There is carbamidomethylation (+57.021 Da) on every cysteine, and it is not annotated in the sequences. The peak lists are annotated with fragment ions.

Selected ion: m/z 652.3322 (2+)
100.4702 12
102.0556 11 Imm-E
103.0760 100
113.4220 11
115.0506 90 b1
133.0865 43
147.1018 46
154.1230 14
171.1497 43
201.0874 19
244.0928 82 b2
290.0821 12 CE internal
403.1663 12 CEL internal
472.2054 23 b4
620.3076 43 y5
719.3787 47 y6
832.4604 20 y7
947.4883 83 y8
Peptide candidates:
#1 (carb)-AEIDLVCELAK (80%)
Observed mass: 1302.650 Da

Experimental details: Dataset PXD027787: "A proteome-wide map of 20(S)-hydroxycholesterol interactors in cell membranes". Source species: Mus musculus. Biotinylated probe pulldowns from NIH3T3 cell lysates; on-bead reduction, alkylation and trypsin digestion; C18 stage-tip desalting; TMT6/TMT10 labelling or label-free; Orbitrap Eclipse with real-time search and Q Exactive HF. Conditions of this sample: strain: NIH3T3; material: cell lysate; extract: biotinylated 20(S)-hydroxycholesterol probe pulldown. Peptides were generated by digestion with trypsin. Fragmentation mode: HCD.